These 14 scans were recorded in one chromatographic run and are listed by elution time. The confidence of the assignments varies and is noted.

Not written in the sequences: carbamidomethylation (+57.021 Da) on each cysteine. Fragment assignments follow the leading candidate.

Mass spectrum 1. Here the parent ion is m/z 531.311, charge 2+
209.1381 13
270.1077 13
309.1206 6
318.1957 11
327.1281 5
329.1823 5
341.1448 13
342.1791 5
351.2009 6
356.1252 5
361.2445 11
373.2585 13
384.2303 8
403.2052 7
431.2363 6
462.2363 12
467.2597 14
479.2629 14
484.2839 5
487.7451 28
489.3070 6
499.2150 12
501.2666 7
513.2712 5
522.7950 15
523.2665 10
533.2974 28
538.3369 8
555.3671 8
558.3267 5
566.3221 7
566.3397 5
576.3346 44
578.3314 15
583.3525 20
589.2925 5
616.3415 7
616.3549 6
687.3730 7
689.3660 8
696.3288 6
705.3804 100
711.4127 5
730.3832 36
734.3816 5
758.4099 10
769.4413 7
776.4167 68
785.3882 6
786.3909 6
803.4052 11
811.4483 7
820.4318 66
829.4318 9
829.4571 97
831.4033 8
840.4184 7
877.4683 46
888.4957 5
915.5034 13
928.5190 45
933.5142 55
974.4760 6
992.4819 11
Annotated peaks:
y3 +GFK: 351.2009
y4 +Q: 479.2629
y5 +V: 578.3314
y7 +NQ: 820.4318
y8 +L: 933.5142
y8²⁺: 467.2597
b4: 484.2839
b5 +V: 583.3525
b6 +Q: 711.4127
b8 +GF: 915.5034
y4-NH3: 462.2363
y6-NH3: 689.3660
y7-NH3: 803.4052
b5-NH3: 566.3221
p-NH3²⁺: 522.7950
internal NQV: 342.1791
Interpretation: KLNQVQGFK 99%

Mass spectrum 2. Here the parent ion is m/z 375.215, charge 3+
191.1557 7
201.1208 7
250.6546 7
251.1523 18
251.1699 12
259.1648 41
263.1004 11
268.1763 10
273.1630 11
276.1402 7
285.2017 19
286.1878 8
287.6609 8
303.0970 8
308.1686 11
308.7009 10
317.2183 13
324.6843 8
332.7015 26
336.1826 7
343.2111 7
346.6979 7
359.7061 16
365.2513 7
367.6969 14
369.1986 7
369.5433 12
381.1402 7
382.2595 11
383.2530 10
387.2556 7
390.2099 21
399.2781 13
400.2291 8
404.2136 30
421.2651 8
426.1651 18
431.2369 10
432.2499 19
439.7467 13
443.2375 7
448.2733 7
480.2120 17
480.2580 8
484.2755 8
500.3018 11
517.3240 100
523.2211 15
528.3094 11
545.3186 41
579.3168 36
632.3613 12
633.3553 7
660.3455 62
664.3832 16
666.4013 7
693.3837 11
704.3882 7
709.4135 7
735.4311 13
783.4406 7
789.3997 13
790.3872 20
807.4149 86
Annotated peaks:
y3 +LGK: 317.2183
y4 +D: 432.2499
y5 +F: 579.3168
b5: 545.3186
b5²⁺: 273.1630
b6²⁺ +F: 346.6979
b7 +D: 807.4149
b7²⁺: 404.2136
b7-H2O: 789.3997
b7-NH3: 790.3872
b9-H2O²⁺: 480.2580
a5: 517.3240
p-NH3³⁺: 369.5433
Interpretation: FRAGLFDLGK 80%; or another sequence or form 20%

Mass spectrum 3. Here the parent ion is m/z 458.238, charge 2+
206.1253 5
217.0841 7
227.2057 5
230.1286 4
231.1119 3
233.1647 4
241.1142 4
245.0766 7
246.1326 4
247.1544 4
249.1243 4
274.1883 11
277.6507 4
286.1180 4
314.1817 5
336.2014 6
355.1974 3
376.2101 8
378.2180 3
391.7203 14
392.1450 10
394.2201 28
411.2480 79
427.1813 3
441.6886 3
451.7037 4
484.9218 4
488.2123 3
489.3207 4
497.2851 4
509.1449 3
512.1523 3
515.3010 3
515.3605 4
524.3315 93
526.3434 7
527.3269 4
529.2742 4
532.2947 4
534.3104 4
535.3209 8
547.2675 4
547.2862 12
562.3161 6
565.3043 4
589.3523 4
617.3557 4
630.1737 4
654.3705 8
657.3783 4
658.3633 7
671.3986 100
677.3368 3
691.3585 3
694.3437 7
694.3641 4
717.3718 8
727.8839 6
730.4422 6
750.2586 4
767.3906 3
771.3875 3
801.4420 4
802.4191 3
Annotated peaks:
y2 +VR: 274.1883
y3 +H: 411.2480
y4 +I: 524.3315
y5 +F: 671.3986
y5²⁺: 336.2014
b2 +DE: 245.0766
b3 +F: 392.1450
y3-NH3: 394.2201
y5-NH3: 654.3705
y6-H2O²⁺: 391.7203
a2: 217.0841
internal FIHV: 497.2851
Interpretation: DEFIHVR 90%

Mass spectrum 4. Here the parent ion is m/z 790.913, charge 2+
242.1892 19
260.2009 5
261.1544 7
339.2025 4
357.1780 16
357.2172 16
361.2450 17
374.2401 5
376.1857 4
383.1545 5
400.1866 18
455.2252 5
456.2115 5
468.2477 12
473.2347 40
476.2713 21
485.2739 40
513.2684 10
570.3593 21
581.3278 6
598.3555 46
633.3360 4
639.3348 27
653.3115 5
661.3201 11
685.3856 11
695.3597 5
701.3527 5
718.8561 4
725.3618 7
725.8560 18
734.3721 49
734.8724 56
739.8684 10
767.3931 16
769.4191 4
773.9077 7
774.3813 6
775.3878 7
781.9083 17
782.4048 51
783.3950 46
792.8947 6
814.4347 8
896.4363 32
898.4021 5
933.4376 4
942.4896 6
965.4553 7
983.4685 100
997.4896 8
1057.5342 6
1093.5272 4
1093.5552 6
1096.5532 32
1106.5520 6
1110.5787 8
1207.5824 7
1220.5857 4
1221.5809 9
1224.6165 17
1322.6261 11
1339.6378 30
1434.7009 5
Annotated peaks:
y2 +LK: 260.2009
y3 +T: 361.2450
y4 +D: 476.2713
y5 +Y: 639.3348
y6 +Q: 767.3931
y7 +E: 896.4363
y8 +S: 983.4685
y9 +I: 1096.5532
y10 +Q: 1224.6165
y11 +D: 1339.6378
y12²⁺ +K: 734.3721
b2 +LK: 242.1892
b3 +D: 357.2172
b4 +Q: 485.2739
b5 +I: 598.3555
b6 +S: 685.3856
b7 +E: 814.4347
b8 +Q: 942.4896
b10 +YD: 1220.5857
b11²⁺ +T: 661.3201
b12 +L: 1434.7009
y8-H2O: 965.4553
y10-NH3: 1207.5824
y11-NH3: 1322.6261
y12-H2O²⁺: 725.3618
y12-NH3²⁺: 725.8560
b3-H2O: 339.2025
b4-NH3: 468.2477
b5-NH3: 581.3278
a5: 570.3593
p-H2O²⁺: 781.9083
p-NH3²⁺: 782.4048
internal DQI: 357.1780
y12²⁺+i: 734.8724
Interpretation: LKDQISEQYDTLK 99%

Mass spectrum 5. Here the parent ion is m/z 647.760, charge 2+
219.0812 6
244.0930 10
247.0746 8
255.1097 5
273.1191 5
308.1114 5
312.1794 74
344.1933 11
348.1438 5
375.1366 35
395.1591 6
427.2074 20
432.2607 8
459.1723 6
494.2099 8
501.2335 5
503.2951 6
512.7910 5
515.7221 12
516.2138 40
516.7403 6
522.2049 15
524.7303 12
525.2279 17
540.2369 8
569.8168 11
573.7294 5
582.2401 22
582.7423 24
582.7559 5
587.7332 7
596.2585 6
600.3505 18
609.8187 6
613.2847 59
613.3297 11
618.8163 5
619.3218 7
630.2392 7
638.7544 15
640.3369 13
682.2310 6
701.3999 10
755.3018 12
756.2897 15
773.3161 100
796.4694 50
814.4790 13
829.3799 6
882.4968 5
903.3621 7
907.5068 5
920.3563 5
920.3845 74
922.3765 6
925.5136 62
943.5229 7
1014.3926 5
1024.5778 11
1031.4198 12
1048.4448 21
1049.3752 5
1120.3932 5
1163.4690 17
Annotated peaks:
y2 +HR: 312.1794
y3 +D: 427.2074
y4 +W: 613.2847
y5 +C: 773.3161
y6 +F: 920.3845
y7 +Q: 1048.4448
y7²⁺: 524.7303
y8 +D: 1163.4690
y8²⁺: 582.2401
b2 +MD: 247.0746
b3 +Q: 375.1366
b4 +F: 522.2049
b5 +C: 682.2310
b8 +WDH: 1120.3932
y4-NH3: 596.2585
y5-H2O: 755.3018
y5-NH3: 756.2897
y6-NH3: 903.3621
y7-NH3: 1031.4198
y7-H2O²⁺: 515.7221
y7-NH3²⁺: 516.2138
y8-NH3²⁺: 573.7294
a2: 219.0812
a4: 494.2099
p-H2O²⁺: 638.7544
internal DQ: 244.0930
y8²⁺+i: 582.7423
Interpretation: MDQFCWDHR 99%

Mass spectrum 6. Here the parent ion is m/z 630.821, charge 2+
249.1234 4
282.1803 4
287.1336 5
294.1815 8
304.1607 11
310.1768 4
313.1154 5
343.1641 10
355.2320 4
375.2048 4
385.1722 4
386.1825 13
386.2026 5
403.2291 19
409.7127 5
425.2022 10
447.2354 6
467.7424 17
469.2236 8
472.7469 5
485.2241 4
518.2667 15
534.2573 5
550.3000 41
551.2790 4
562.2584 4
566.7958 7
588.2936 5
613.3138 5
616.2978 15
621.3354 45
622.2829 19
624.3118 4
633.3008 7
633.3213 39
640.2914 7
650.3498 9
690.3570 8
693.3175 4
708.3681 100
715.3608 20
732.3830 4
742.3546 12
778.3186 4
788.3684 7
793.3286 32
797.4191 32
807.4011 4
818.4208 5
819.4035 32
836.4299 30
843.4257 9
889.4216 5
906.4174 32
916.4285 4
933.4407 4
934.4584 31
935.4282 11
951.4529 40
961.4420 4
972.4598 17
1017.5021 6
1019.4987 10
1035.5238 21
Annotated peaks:
y2 +ER: 304.1607
y3 +V: 403.2291
y4 +F: 550.3000
y5 +A: 621.3354
y6 +S: 708.3681
y7 +Q: 836.4299
y8 +D: 951.4529
b3 +[Gln->pyro-Glu]-QVV: 310.1768
b4 +D: 425.2022
b6 +QS: 640.2914
y2-NH3: 287.1336
y3-NH3: 386.2026
y6-H2O: 690.3570
y7-H2O: 818.4208
y7-NH3: 819.4035
y7-H2O²⁺: 409.7127
y8-H2O: 933.4407
b6-H2O: 622.2829
b7-H2O: 693.3175
a3: 282.1803
internal VDQ: 343.1641
Interpretation: [Gln->pyro-Glu]-QVVDQSAFVER 90%

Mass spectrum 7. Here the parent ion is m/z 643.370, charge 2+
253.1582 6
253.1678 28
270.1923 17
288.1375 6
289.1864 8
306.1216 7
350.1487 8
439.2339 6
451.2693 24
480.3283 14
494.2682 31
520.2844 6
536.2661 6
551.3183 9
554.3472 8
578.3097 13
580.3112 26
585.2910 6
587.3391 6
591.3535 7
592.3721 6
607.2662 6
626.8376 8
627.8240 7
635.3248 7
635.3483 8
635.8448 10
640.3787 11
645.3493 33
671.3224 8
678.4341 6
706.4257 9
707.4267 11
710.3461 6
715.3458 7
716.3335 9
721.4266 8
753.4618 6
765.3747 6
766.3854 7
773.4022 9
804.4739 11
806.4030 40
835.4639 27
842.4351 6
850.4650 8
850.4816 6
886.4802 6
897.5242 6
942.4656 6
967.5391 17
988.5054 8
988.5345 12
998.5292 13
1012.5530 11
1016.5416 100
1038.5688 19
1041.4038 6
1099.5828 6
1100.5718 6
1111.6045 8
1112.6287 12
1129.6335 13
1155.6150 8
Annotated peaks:
y3 +YLR: 451.2693
y4 +E: 580.3112
y6 +PE: 806.4030
y8 +PL: 1016.5416
b2 +IR: 270.1923
b4 +PL: 480.3283
b6 +PE: 706.4257
b7 +E: 835.4639
b8 +Y: 998.5292
b9 +L: 1111.6045
y9-NH3: 1155.6150
y9-NH3²⁺: 578.3097
b2-NH3: 253.1678
a6: 678.4341
Interpretation: IRPLPEEYLR 99%

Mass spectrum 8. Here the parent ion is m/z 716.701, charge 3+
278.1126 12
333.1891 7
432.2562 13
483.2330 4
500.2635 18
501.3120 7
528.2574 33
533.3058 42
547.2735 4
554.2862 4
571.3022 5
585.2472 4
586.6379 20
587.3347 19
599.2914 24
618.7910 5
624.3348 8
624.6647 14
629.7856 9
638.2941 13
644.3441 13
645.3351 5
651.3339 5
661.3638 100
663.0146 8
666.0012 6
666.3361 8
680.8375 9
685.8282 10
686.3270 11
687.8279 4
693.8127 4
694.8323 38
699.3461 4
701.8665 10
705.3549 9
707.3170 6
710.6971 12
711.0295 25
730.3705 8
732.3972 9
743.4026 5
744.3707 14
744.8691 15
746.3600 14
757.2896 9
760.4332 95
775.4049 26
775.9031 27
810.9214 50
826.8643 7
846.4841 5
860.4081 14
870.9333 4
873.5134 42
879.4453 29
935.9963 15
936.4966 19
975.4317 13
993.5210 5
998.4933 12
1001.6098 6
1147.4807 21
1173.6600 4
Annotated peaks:
y3 +ASR: 333.1891
y4 +V: 432.2562
y5 +T: 533.3058
y6 +Q: 661.3638
y7 +V: 760.4332
y8 +L: 873.5134
y9 +K: 1001.6098
y9²⁺: 501.3120
y11 +GD: 1173.6600
y11²⁺: 587.3347
y13²⁺ +ND: 701.8665
y14²⁺ +F: 775.4049
y15²⁺ +A: 810.9214
y16²⁺ +H: 879.4453
y16³⁺: 586.6379
y17²⁺ +L: 935.9963
y17³⁺: 624.3348
b2 +YN: 278.1126
b4 +LH: 528.2574
b5 +A: 599.2914
b6 +F: 746.3600
b7 +N: 860.4081
b8 +D: 975.4317
b10 +GD: 1147.4807
b11²⁺ +K: 638.2941
b12²⁺ +L: 694.8323
b13²⁺ +V: 744.3707
y6-NH3: 644.3441
y7-NH3: 743.4026
y16-NH3²⁺: 870.9333
b11-NH3²⁺: 629.7856
b12-H2O²⁺: 685.8282
b12-NH3²⁺: 686.3270
a4: 500.2635
a5: 571.3022
p-H2O³⁺: 710.6971
p-NH3³⁺: 711.0295
y17³⁺+i: 624.6647
b13²⁺+i: 744.8691
y14²⁺+i: 775.9031
y17²⁺+i: 936.4966
Interpretation: YNLHAFNDGDKLVQTVASR 99%

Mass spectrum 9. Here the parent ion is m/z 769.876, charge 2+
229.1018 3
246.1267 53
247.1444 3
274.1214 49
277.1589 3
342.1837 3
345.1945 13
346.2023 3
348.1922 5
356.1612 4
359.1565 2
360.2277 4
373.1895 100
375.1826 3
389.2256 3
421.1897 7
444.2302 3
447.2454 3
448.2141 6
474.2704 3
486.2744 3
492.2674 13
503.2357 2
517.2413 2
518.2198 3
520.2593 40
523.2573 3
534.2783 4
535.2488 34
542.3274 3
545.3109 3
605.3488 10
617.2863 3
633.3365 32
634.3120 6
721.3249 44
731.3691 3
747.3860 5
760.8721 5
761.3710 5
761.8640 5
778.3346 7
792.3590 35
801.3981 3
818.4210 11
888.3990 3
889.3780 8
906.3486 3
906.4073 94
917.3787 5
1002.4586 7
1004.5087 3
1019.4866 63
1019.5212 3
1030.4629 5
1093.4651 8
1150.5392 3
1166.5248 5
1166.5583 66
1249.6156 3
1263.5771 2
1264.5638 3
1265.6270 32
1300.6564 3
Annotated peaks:
y4: 448.2141
y5 +S: 535.2488
y6 +W: 721.3249
y7 +A: 792.3590
y8 +N: 906.4073
y9 +I: 1019.4866
y10 +F: 1166.5583
y11 +V: 1265.6270
b2 +CL: 274.1214
b3 +V: 373.1895
b4 +F: 520.2593
b5 +I: 633.3365
b6 +N: 747.3860
b7 +A: 818.4210
b8 +W: 1004.5087
y5-H2O: 517.2413
y5-NH3: 518.2198
y8-H2O: 888.3990
y8-NH3: 889.3780
y9-NH3: 1002.4586
b7-NH3: 801.3981
a2: 246.1267
a3: 345.1945
a5: 605.3488
p-H2O²⁺: 760.8721
internal VF: 247.1444
internal LVF: 360.2277
internal VFIN: 474.2704
p-H2O²⁺+i: 761.3710
Interpretation: CLVFINAWSSEGR 99%

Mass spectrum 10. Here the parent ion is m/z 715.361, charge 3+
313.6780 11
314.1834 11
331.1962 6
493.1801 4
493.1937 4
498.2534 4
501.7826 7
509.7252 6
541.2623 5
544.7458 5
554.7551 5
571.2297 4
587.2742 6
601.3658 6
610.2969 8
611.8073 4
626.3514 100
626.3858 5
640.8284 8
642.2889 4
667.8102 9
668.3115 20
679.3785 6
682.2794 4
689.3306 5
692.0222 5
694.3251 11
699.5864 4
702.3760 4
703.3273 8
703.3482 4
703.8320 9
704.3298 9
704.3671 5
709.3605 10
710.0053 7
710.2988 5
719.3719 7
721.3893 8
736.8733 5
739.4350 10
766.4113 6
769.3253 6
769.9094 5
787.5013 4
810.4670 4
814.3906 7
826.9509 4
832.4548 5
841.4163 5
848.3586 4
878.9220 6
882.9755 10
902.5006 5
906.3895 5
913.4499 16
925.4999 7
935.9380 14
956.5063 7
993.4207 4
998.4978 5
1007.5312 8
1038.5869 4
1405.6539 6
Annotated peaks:
y3 +PSK: 331.1962
y6 +PPT: 626.3514
y6²⁺: 313.6780
y7 +L: 739.4350
y8 +A: 810.4670
y9 +D: 925.4999
y10 +L: 1038.5869
y14²⁺: 769.9094
y17²⁺ +MEL: 956.5063
b4: 493.1801
b6 +LY: 769.3253
b7 +H: 906.3895
b8 +S: 993.4207
b10²⁺ +IL: 610.2969
b11²⁺ +D: 667.8102
b12 +A: 1405.6539
b12²⁺: 703.3273
y13-H2O²⁺: 679.3785
y18-NH3²⁺: 998.4978
b9-H2O²⁺: 544.7458
b12-H2O²⁺: 694.3251
p-H2O³⁺: 709.3605
b12²⁺+i: 703.8320
b12²⁺+2i: 704.3298
Interpretation: MTMELYHSILDALPPTPSK 98%

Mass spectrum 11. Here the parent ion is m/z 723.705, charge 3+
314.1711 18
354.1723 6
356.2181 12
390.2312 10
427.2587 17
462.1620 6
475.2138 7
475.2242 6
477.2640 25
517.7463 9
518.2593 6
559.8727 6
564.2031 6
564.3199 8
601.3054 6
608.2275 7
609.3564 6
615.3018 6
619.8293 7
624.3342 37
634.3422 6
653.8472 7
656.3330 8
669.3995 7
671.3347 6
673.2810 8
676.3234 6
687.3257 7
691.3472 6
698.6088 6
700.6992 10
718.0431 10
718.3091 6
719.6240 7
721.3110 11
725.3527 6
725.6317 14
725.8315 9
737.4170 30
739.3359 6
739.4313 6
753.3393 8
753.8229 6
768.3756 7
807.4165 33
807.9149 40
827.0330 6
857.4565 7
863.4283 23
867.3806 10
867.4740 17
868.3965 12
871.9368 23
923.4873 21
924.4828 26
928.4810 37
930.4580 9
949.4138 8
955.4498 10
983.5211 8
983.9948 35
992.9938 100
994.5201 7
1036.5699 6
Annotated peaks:
y4: 390.2312
y5 +S: 477.2640
y6 +F: 624.3342
y7 +L: 737.4170
y9 +GE: 923.4873
y10 +L: 1036.5699
y15²⁺: 807.4165
y16²⁺ +E: 871.9368
y17²⁺ +I: 928.4810
y18²⁺ +E: 992.9938
b3 +AIE: 314.1711
b4 +I: 427.2587
b7 +EPD: 768.3756
b9²⁺ +HE: 517.7463
y16-NH3²⁺: 863.4283
y18-H2O²⁺: 983.9948
p-NH3³⁺: 718.0431
internal IEI: 356.2181
y15²⁺+i: 807.9149
Interpretation: AIEIEPDHEVLGELFSSVGK 99%

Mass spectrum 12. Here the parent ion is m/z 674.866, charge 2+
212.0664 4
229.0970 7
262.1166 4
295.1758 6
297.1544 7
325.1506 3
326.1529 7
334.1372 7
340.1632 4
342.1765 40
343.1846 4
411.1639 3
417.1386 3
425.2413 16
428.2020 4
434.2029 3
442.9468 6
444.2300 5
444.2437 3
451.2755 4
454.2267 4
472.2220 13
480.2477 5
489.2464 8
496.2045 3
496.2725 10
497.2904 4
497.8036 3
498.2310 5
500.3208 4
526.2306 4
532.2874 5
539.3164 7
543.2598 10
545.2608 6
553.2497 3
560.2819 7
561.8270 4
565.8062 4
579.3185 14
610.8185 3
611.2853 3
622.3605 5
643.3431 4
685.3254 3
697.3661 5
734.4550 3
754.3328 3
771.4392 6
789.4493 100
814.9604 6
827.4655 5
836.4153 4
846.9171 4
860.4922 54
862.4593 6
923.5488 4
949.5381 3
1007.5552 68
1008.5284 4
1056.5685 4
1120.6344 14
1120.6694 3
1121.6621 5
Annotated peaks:
y4: 480.2477
y5 +V: 579.3185
y7 +PI: 789.4493
y8 +A: 860.4922
y9 +F: 1007.5552
y10 +L: 1120.6344
b2 +NN: 229.0970
b3 +L: 342.1765
b4 +F: 489.2464
b5 +A: 560.2819
y7-H2O: 771.4392
b2-NH3: 212.0664
b3-NH3: 325.1506
b4-NH3: 472.2220
b5-NH3: 543.2598
a5: 532.2874
internal DAF: 334.1372
internal PIVD: 425.2413
internal PIVDAF: 643.3431
Interpretation: NNLFAPIVDAFK 99%

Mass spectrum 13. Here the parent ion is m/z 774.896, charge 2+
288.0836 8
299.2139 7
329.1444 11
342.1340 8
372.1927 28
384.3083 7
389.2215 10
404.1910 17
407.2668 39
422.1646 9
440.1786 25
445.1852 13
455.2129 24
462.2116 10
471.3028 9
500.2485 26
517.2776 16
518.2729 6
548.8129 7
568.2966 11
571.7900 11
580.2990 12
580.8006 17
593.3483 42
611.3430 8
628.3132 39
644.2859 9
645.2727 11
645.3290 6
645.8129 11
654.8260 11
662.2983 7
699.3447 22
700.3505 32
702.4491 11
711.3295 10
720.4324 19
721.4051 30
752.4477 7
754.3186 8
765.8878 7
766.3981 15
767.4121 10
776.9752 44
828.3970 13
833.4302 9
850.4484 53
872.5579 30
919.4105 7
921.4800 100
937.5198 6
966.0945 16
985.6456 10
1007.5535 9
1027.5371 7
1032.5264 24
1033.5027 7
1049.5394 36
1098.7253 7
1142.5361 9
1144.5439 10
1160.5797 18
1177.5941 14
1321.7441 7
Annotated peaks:
y3 +FLK: 407.2668
y4 +W: 593.3483
y5 +Q: 721.4051
y6 +E: 850.4484
y7 +A: 921.4800
y8 +Q: 1049.5394
y9 +Q: 1177.5941
b3 +[Gln->pyro-Glu]-QLF: 372.1927
b4 +Q: 500.2485
b5 +Q: 628.3132
b6 +A: 699.3447
b7 +E: 828.3970
b9 +QW: 1142.5361
y6-NH3: 833.4302
y8-NH3: 1032.5264
y9-NH3: 1160.5797
y9-H2O²⁺: 580.2990
y9-NH3²⁺: 580.8006
p-H2O²⁺: 765.8878
internal QAE: 329.1444
internal LFQ: 389.2215
internal FQQ: 404.1910
internal QWF: 462.2116
internal LFQQ: 517.2776
Interpretation: [Gln->pyro-Glu]-QLFQQAEQWFLK 99%

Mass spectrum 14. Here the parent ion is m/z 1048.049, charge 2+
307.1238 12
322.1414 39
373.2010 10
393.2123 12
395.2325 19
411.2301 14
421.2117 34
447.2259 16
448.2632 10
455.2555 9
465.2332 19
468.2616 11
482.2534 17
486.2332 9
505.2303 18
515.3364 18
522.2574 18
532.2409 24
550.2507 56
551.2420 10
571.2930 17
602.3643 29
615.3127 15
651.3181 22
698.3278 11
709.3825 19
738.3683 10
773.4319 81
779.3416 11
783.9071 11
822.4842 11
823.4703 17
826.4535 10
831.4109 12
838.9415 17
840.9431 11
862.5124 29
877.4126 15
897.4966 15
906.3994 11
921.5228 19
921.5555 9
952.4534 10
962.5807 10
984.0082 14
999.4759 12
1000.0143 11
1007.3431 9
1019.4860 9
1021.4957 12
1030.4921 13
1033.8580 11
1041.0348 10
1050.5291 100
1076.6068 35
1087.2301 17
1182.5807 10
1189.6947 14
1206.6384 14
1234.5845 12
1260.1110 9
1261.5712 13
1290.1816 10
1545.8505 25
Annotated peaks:
y4: 515.3364
y5 +S: 602.3643
y7 +FL: 862.5124
y9 +DV: 1076.6068
y10 +L: 1189.6947
y13 +PCV: 1545.8505
y13²⁺: 773.4319
b3 +SYA: 322.1414
b4 +V: 421.2117
b5 +E: 550.2507
b8 +PCV: 906.3994
b9 +L: 1019.4860
b5-H2O: 532.2409
a4: 393.2123
a5: 522.2574
Interpretation: SYAVEPCVLDVFLSLNIR 60%; or SYAVEPCVLDVFISLNIR 30%
The sequence fits with Ile and with Leu.

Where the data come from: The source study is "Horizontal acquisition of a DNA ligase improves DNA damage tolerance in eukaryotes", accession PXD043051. The sample material stems from Adineta vaga. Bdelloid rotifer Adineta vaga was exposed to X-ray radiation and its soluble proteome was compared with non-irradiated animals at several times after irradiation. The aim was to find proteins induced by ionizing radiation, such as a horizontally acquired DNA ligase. Sample conditions: material: whole animal soluble protein extract. The digest was prepared with trypsin. The mass spectrometer used for acquisition was timsTOF Pro.